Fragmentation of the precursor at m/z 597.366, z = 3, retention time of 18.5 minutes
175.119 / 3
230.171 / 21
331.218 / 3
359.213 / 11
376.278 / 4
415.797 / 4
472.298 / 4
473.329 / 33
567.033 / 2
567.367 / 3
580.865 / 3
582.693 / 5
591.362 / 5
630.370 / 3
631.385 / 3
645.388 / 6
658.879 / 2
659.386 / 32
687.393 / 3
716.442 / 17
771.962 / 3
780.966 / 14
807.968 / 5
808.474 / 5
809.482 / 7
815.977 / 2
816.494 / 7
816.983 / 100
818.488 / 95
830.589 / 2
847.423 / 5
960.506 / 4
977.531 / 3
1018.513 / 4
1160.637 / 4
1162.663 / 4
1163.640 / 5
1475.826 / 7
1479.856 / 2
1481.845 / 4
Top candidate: (tmt)-ELGTGC(cam)LK(tmt)PK(tmt)
Est. probability: 99%
Alternative assignments: -
PTMs: a TMT 6/10/11-plex tag on the N-terminus, carbamidomethylation on C6, a TMT 6/10/11-plex tag on K8 and a TMT 6/10/11-plex tag on K10 | Formula: C71[13C]12H143N16[15N]3O21S | Calculated mass: 1789.0740 Da | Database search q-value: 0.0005 | Neutral mass: 1789.076 Da
Annotation:
376.278	y1
473.329	y2
830.589	y3
415.797	y3++
580.865	y6++
631.385	y7++
716.442	y9++
359.213	b1
472.298	b2
630.370	b4
687.393	b5
847.423	b6
960.506	b7
659.386	b8++
331.218	a1
591.362	prec-H2O+++
230.171	whole tag

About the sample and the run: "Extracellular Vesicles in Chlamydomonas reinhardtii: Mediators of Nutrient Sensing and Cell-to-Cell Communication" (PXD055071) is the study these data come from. The sample analysed here came from Chlamydomonas reinhardtii. Protein digestion was performed with trypsin. Fragmentation was carried out by HCD, with Orbitrap Fusion as the instrument.